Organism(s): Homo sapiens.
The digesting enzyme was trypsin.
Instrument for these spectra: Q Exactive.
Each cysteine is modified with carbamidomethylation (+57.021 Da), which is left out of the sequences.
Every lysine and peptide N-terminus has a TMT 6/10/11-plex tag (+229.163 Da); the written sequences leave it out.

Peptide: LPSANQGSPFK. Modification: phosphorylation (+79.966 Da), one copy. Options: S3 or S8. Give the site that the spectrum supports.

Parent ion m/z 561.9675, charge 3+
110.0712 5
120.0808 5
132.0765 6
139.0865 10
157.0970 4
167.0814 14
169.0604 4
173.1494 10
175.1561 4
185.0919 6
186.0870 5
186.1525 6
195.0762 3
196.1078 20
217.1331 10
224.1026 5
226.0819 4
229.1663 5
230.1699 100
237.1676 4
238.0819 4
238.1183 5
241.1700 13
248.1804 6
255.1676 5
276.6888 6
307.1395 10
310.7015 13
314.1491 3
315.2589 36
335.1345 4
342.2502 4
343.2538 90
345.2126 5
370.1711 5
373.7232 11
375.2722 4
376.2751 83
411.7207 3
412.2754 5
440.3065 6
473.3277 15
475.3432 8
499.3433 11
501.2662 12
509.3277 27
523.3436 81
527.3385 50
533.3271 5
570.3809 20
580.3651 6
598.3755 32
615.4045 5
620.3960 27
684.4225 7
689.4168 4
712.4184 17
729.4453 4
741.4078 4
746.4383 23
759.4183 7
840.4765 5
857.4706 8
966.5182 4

Site assignment: S8 (LPSANQGS(ph)PFK). Placement on S8 fits b3+ at 527.3385, b4+ at 598.3755 and b5+ at 712.4184; placement on S3 does not.

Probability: 99%
Fragment matches:
120.08: Imm-F
157.10: PS-CO internal
167.08: PS-H2O internal
185.09: PS internal
186.09: AN internal
230.17: intact tag
310.70: y3++
315.26: a1+
343.25: b1+
345.21: y4-H3PO4++
370.17: PSAN internal
373.72: y5-H3PO4++
376.28: y1+
440.31: b2+
499.34: a3+
509.33: b3-H2O+
523.34: y2+
527.34: b3+
570.38: a4+
580.37: b4-H2O+
598.38: b4+
620.40: y3+
684.42: a5+
689.42: y4-H3PO4+
712.42: b5+
746.44: y5-H3PO4+
840.48: b6+
966.52: b8-H3PO4+